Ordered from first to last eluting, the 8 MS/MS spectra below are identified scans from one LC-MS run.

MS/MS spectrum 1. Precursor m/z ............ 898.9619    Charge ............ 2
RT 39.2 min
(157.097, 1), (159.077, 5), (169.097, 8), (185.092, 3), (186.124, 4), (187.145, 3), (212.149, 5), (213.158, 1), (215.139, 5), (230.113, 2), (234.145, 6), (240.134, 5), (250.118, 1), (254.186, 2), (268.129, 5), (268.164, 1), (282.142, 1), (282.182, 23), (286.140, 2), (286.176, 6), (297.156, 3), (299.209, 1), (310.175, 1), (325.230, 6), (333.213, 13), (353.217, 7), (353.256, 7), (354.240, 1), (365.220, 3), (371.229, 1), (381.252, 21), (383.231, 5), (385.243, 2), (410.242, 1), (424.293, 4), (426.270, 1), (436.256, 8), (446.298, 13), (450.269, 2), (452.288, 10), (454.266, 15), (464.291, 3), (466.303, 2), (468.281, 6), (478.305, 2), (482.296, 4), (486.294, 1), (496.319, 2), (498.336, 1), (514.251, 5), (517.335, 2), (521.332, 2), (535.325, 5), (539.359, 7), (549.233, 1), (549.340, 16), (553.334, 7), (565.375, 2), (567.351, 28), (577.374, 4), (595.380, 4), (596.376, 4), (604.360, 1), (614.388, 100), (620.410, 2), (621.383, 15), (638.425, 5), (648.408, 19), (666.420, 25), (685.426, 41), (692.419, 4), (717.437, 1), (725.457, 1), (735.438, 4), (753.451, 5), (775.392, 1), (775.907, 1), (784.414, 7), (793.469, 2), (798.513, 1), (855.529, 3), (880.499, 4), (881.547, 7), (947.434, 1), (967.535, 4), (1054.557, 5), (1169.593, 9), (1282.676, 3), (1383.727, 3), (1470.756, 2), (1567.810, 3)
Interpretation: SAAPSTLDSSSTAPAQLGK(+8.01)
Estimated confidence: highly likely, 90%
Alternatives: none close
Elemental formula: C68[13C]6H125N19[15N]2O30
Precursor error: +2.7 ppm
Matched intensity: 13%
Precursor neutral mass: 1795.909 Da
Order not shown by the fragments: S1-A2, P14-Q16, G18-K19
Fragment ions: 159.077 b2, 212.149 y2, 230.113 b3, 325.230 y3, 604.360 y6-NH3, 621.383 y6, 692.419 y7, 784.414 y16²⁺, 793.469 y8, 880.499 y9, 967.535 y10, 1054.557 y11, 1169.593 y12, 1282.676 y13, 1383.727 y14, 1470.756 y15, 1567.810 y16

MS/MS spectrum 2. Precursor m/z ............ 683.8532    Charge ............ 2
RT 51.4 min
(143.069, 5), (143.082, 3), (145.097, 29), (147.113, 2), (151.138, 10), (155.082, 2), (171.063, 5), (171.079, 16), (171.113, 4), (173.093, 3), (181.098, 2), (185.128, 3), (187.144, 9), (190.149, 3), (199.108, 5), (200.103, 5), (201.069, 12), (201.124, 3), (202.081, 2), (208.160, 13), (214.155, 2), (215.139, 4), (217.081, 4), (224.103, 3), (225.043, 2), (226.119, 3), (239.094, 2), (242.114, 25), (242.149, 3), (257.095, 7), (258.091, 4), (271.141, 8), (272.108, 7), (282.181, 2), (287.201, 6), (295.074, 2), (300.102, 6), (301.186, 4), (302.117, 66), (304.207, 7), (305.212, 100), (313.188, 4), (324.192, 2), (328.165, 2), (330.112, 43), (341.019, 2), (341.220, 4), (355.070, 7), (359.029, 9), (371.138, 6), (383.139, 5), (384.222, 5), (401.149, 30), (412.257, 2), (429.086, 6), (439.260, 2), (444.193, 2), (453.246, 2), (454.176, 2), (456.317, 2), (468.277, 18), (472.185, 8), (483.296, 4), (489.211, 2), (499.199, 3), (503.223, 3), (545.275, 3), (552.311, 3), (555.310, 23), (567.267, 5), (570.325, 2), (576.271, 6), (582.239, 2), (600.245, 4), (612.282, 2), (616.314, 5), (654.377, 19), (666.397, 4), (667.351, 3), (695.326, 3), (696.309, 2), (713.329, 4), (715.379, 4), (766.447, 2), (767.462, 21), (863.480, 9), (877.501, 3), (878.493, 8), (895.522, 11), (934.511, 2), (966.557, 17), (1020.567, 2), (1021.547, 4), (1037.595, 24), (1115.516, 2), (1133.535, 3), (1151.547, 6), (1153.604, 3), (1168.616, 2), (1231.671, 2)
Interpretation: TC[+125.0477]AAQLVSYPGK[+4.0251]
Estimated confidence: highly likely, 90%
Alternatives: none close
Precursor neutral mass: 1365.692 Da
Fragment ions: 143.082 internal AA, 151.138 y1, 155.082 internal PG, 190.149 y2-H2O, 200.103 internal AQ, 208.160 y2, 214.155 internal QL-CO, 242.149 internal QL, 271.141 internal AAQ, 272.108 internal C[+125.0477]A-CO, 287.201 y3-H2O, 300.102 internal C[+125.0477]A, 302.117 a2, 305.212 y3, 313.188 internal AQL, 330.112 b2, 341.220 internal QLV, 371.138 internal C[+125.0477]AA, 383.139 b3-H2O, 384.222 internal AAQL, 401.149 b3, 412.257 internal AQLV, 439.260 y8-H2O²⁺, 444.193 a4, 454.176 b4-H2O, 468.277 y4, 472.185 b4, 499.199 internal C[+125.0477]AAQ, 555.310 y5, 582.239 b5-H2O, 600.245 b5, 654.377 y6, 695.326 b6-H2O, 696.309 b6-NH3, 713.329 b6, 767.462 y7, 877.501 y8-H2O, 878.493 y8-NH3, 895.522 y8, 966.557 y9, 1020.567 y10-NH3, 1037.595 y10

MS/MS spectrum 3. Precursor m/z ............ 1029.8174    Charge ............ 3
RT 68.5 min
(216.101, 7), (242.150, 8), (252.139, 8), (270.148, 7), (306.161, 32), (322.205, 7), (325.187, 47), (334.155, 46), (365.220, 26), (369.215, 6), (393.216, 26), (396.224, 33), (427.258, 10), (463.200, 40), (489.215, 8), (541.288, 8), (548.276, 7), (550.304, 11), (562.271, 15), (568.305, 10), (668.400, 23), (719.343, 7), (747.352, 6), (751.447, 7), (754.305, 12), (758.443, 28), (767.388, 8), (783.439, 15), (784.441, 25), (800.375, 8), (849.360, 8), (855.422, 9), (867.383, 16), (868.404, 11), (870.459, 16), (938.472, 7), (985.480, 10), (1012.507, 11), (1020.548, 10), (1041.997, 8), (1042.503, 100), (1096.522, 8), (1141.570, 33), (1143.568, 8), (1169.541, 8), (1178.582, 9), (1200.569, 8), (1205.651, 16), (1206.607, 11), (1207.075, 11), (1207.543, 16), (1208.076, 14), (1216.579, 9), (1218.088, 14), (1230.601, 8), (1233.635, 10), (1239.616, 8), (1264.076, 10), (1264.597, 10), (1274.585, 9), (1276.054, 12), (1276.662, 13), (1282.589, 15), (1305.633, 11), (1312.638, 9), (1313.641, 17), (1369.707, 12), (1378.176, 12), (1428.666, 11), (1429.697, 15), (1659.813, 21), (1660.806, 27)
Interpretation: FWEVISDEHGIDPSGNYVGDSDLQLER(+10.01)
Estimated confidence: highly likely, 90%
Alternatives: none close
Elemental formula: C129[13C]6H197N31[15N]4O48
Precursor error: +5.5 ppm
Matched intensity: 38%
Precursor neutral mass: 3086.430 Da
Order not shown by the fragments: F1-W2, I5-I11, P13-Y17, L23-Q24, L25-R27
Fragment ions: 306.161 a2, 334.155 b2, 427.258 y3, 463.200 b3, 562.271 b4, 668.400 y5, 783.439 y6, 870.459 y7, 985.480 y8, 1042.503 y9, 1141.570 y10, 1313.641 b11, 1428.666 b12, 1659.813 y15, 1660.806 y15 M+1

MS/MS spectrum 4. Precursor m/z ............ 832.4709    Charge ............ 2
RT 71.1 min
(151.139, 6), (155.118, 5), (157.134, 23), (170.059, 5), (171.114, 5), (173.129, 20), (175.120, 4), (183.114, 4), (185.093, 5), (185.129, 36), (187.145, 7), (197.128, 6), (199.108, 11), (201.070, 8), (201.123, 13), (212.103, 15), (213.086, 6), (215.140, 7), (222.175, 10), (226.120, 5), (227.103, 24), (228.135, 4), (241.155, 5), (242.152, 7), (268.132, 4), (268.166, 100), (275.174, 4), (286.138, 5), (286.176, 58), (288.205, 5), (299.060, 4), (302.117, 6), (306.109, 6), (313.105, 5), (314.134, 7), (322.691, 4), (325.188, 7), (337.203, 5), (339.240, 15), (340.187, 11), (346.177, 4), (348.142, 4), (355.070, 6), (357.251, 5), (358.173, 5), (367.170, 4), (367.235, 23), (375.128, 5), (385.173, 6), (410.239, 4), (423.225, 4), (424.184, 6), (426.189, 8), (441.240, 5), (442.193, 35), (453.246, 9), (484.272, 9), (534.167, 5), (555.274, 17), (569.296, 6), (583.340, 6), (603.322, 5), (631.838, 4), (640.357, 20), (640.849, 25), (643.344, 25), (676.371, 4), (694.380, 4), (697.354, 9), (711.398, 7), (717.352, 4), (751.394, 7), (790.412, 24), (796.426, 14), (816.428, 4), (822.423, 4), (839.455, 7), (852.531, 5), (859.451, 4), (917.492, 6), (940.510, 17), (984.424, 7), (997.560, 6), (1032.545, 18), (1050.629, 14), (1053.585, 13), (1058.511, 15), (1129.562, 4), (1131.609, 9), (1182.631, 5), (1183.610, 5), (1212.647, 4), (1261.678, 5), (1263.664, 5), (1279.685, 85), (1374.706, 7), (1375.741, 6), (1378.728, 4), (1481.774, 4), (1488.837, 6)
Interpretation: ALTVPELTQQVFDAK(+4.03)
Estimated confidence: highly likely, 90%
Alternatives: none close
Elemental formula: C75H118[2H]4N18O24
Precursor error: +8.5 ppm
Matched intensity: 53%
Precursor neutral mass: 1662.927 Da
Order not shown by the fragments: A1-L2
Fragment ions: 151.139 y1, 157.134 a2, 173.129 internal TV-CO, 183.114 internal TV-H2O, 185.129 b2, 187.145 internal LT-CO, 197.128 internal VP, 199.108 internal PE-CO, 201.123 internal TV, 215.140 internal LT, 222.175 y2, 227.103 internal PE, 228.135 internal QV, 268.166 b3-H2O, 286.176 b3, 337.203 y3, 340.187 internal PEL, 358.173 internal TQQ, 367.235 b4-H2O, 484.272 y4, 569.296 internal PELTQ, 583.340 y5, 631.838 y11-NH3²⁺, 640.357 y11²⁺, 694.380 y6-NH3, 697.354 internal PELTQQ, 711.398 y6, 822.423 y7-NH3, 839.455 y7, 940.510 y8, 1053.585 y9, 1182.631 y10, 1261.678 y11-H2O, 1279.685 y11

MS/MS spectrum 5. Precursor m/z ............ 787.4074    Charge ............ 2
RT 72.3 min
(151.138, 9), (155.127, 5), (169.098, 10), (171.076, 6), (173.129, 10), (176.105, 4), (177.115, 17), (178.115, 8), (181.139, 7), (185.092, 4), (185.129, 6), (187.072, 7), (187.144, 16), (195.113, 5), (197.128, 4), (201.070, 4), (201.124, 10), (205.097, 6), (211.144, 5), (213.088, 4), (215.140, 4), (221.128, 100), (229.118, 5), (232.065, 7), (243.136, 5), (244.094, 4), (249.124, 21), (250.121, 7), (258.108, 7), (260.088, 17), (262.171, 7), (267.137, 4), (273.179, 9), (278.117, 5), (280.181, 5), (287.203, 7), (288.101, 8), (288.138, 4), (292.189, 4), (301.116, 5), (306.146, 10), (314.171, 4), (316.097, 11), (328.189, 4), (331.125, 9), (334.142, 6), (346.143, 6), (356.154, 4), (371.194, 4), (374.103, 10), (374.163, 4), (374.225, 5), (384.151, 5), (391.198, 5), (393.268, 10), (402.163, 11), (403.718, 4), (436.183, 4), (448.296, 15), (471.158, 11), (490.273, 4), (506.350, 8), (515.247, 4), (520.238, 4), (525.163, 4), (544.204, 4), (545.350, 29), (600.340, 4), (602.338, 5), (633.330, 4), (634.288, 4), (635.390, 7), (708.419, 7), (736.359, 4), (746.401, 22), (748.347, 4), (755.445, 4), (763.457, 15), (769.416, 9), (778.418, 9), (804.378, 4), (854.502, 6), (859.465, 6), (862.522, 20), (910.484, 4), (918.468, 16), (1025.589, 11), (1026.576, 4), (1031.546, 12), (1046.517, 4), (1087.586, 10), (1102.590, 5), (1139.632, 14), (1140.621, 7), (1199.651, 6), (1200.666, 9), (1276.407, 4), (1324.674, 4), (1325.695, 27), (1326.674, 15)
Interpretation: TFGENYVQELLEK(+4.03)
Estimated confidence: almost certain, 99%
Alternatives: none close
Elemental formula: C71H104[2H]4N16O24
Precursor error: +1.8 ppm
Matched intensity: 33%
Precursor neutral mass: 1572.800 Da
Order not shown by the fragments: T1-F2
Fragment ions: 151.138 y1, 221.128 a2, 249.124 b2, 262.171 y2-H2O, 280.181 y2, 288.138 b3-H2O, 301.116 internal GEN, 306.146 b3, 334.142 internal FGE, 371.194 internal QEL, 391.198 internal YVQ, 393.268 y3, 506.350 y4, 635.390 y5, 763.457 y6, 862.522 y7, 1025.589 y8, 1139.632 y9, 1325.695 y11

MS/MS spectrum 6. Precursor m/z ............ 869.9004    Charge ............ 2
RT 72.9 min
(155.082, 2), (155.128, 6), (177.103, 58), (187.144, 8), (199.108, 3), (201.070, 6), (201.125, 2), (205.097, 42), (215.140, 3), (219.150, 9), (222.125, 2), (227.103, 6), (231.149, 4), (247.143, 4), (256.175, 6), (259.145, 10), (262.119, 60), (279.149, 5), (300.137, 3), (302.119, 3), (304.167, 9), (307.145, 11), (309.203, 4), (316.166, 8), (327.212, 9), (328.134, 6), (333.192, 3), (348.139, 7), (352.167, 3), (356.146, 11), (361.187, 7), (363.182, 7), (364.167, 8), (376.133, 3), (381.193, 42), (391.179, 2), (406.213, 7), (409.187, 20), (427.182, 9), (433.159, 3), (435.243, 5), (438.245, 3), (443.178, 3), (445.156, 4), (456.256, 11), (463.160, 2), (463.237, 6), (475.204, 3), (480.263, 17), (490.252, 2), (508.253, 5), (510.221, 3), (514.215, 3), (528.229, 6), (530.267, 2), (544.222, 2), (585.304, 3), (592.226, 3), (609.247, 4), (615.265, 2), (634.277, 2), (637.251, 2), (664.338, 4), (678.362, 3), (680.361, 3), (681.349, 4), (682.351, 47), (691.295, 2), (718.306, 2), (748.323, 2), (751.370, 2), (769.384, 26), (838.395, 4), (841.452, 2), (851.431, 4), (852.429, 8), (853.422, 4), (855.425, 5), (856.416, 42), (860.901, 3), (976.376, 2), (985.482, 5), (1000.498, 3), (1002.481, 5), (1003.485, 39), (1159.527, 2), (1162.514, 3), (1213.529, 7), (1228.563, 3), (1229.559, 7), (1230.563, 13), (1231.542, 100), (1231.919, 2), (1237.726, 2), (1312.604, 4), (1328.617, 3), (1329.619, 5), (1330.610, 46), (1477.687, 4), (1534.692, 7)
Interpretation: GFGFVC[+125.0477]FSSPEEATK[+8.0142]
Estimated confidence: highly likely, 90%
Alternatives: none close
Precursor neutral mass: 1737.786 Da
Fragment ions: 155.128 y1, 177.103 a2, 199.108 internal PE-CO, 205.097 b2, 219.150 internal FV-CO, 227.103 internal PE, 247.143 internal FV, 256.175 y2, 262.119 b3, 300.137 internal VC[+125.0477]-CO, 304.167 internal GFV, 309.203 y3-H2O, 327.212 y3, 328.134 internal VC[+125.0477], 348.139 internal C[+125.0477]F-CO, 352.167 internal FGF, 356.146 internal PEE, 376.133 internal C[+125.0477]F, 381.193 a4, 391.179 b4-H2O, 409.187 b4, 427.182 internal PEEA, 438.245 y4-H2O, 443.178 internal SPEE, 456.256 y4, 475.204 internal FVC[+125.0477], 480.263 a5, 508.253 b5, 528.229 internal PEEAT, 664.338 y6-H2O, 682.351 y6, 718.306 b6-H2O, 751.370 y7-H2O, 769.384 y7, 856.416 y8, 860.901 parent-H2O²⁺, 985.482 y9-H2O, 1003.485 y9, 1213.529 y10-H2O, 1231.542 y10, 1312.604 y11-H2O, 1330.610 y11, 1477.687 y12, 1534.692 y13

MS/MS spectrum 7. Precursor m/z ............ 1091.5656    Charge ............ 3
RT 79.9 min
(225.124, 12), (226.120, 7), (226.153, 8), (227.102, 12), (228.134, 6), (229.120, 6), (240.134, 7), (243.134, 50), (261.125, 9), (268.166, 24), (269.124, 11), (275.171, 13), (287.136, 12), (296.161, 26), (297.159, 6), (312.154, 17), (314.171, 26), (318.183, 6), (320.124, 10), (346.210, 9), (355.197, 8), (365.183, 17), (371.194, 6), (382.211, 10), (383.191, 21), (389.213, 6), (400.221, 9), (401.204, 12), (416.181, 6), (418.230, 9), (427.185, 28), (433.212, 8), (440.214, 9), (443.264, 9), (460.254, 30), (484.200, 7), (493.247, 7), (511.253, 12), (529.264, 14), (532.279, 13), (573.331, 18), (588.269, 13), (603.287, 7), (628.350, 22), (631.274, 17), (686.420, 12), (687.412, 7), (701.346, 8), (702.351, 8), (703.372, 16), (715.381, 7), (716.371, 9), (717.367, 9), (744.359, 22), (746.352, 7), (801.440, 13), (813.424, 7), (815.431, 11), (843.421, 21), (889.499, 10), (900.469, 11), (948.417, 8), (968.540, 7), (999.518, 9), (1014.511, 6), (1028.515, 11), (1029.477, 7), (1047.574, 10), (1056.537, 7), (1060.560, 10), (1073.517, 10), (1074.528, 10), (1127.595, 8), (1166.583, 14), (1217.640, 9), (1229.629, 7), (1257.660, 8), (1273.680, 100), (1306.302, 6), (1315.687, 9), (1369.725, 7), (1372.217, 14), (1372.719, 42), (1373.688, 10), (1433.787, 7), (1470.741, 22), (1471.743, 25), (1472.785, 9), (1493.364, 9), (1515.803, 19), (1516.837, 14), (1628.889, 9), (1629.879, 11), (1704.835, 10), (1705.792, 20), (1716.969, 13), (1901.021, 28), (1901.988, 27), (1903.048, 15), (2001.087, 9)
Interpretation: ELASQPDVDGFLVGGASLK(+114.04)PEFVDIINAKQ at M+1
Estimated confidence: almost certain, 99%
Alternatives: none close
Elemental formula: C146H231N37O48
Matched intensity: 52%
Precursor neutral mass: 3271.675 Da (M+1 peak)
Order not shown by the fragments: E1-L2, P6-V13, G14-S17, P20-E21, F22-V23, K29-Q30
Fragment ions: 225.124 b2-H2O, 243.134 b2, 269.124 internal ASQ-H2O, 275.171 y2, 287.136 internal ASQ, 296.161 b3-H2O, 312.154 internal PDV, 314.171 b3, 318.183 internal GFL, 320.124 internal DGF, 346.210 y3, 383.191 b4-H2O, 400.221 internal LASQ, 401.204 b4, 427.185 internal PDVD, 433.212 internal DGFL, 440.214 internal QPDV, 443.264 internal SLK(+114.04), 460.254 y4, 484.200 internal PDVDG, 511.253 b5-H2O, 529.264 b5, 573.331 y5, 588.269 internal PEFVD, 628.350 y11-H2O²⁺, 631.274 internal PDVDGF, 686.420 y6, 801.440 y7, 1047.574 y9, 1257.660 y23-NH3²⁺, 1273.680 y11, 1372.217 y25²⁺, 1372.719 y25²⁺ M+1, 1470.741 y27-H2O²⁺, 1515.803 y12, 1628.889 y13, 1629.879 y13 M+1, 1901.021 y17

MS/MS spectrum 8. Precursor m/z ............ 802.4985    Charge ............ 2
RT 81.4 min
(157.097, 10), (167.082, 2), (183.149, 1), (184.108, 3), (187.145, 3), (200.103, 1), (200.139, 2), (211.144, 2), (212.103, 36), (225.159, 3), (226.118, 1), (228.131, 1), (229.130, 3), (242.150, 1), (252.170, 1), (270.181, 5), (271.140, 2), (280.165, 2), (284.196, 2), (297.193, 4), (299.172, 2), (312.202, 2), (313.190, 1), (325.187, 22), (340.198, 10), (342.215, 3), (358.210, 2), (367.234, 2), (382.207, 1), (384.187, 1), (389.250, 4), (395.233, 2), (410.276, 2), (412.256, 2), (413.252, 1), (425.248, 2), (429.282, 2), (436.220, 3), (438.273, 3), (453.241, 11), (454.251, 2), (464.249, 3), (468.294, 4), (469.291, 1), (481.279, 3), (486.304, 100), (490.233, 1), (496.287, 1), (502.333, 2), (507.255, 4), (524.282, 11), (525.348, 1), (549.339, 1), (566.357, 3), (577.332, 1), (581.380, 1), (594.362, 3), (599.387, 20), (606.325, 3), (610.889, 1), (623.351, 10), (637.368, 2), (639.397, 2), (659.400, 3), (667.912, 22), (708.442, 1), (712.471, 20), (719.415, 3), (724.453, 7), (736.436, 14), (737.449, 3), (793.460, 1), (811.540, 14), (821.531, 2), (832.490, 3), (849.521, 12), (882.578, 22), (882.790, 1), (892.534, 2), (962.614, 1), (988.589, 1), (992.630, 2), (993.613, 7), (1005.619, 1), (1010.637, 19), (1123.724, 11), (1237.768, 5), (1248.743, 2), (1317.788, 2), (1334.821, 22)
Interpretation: GVLPNIQAVLLPK(+114.04)K
Estimated confidence: almost certain, 98%
Alternatives: none close
Elemental formula: C74H130N20O19
Precursor error: +0.2 ppm
Matched intensity: 78%
Precursor neutral mass: 1602.982 Da
Order not shown by the fragments: G1-V2, K13-K14
Fragment ions: 157.097 b2, 183.149 internal LP-CO, 184.108 internal PN-CO, 200.103 internal QA, 211.144 internal LP, 212.103 internal PN, 242.150 internal IQ, 252.170 b3-H2O, 270.181 b3, 284.196 internal AVL, 299.172 internal QAV, 312.202 internal PK(+114.04)-CO, 313.190 internal IQA, 325.187 internal LPN, 340.198 internal PK(+114.04), 367.234 b4, 389.250 y2, 412.256 internal IQAV, 438.273 internal LPNI, 464.249 b5-NH3, 468.294 y3-H2O, 481.279 b5, 486.304 y3, 524.282 internal PNIQA, 577.332 b6-NH3, 581.380 y4-H2O, 594.362 b6, 599.387 y4, 623.351 internal PNIQAV, 659.400 y11-NH3²⁺, 667.912 y11²⁺, 712.471 y5, 724.453 y12²⁺, 793.460 b8, 811.540 y6, 882.578 y7, 892.534 b9, 988.589 b10-NH3, 993.613 y8-NH3, 1005.619 b10, 1010.637 y8, 1123.724 y9, 1237.768 y10, 1317.788 y11-NH3, 1334.821 y11

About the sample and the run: The sample was obtained from Homo sapiens. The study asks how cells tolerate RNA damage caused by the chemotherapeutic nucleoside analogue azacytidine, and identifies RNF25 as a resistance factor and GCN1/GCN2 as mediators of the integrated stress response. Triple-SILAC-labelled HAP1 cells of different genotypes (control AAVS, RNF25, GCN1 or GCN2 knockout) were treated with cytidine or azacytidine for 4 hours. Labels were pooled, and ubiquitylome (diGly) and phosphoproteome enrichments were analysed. Proteolytic enzyme: trypsin. The measurements used Q Exactive Plus as the mass spectrometer and HCD for fragmentation.